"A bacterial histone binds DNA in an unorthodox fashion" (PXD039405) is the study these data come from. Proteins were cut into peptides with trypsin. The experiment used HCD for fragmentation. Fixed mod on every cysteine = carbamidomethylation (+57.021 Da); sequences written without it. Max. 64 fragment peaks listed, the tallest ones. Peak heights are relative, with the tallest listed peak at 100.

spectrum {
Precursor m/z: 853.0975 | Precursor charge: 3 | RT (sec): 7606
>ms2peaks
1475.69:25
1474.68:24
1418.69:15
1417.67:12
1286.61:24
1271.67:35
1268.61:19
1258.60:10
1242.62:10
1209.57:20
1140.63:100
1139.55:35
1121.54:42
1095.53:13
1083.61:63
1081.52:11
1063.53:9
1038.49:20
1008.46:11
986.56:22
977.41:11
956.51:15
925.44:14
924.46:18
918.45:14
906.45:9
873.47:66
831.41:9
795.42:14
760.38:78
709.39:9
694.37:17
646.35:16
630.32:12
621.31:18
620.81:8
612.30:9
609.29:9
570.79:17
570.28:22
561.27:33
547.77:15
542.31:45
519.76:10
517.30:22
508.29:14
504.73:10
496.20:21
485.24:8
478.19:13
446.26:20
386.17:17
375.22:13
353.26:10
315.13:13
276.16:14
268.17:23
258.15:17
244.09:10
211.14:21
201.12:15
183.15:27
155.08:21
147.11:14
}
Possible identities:
- LSIGHWTENTFMGPLINEAAVEK (confidence 99%)
Mods: none; Matched intensity: 76%; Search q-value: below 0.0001; Protein: Succinylglutamic semialdehyde dehydrogenase (astD, Q6MRF6); Residues: 318-340; Order not fixed by the main ion series: L1-S2, I3-H5
Identified fragments:
y1+	147.11
internal GP	155.08
internal PL-CO	183.15
b2+	201.12
internal PL	211.14
internal EN	244.09
y2-H2O+	258.15
internal GPL	268.17
y2+	276.16
internal NEA	315.13
y3+	375.22
internal NEAA	386.17
y4+	446.26
b5+	508.29
y5+	517.30
b9++	519.76
y10++	542.31
b10-H2O++	561.27
b10++	570.28
y6+	646.35
b6+	694.37
y7+	760.38
b7+	795.42
y8+	873.47
b8-H2O+	906.45
b8+	924.46
y9+	986.56
b9+	1038.49
y10+	1083.61
b10-H2O+	1121.54
b10+	1139.55
y11+	1140.63
b11-H2O+	1268.61
y12+	1271.67
b11+	1286.61
b12+	1417.67
b13+	1474.68
b13+ isotope	1475.69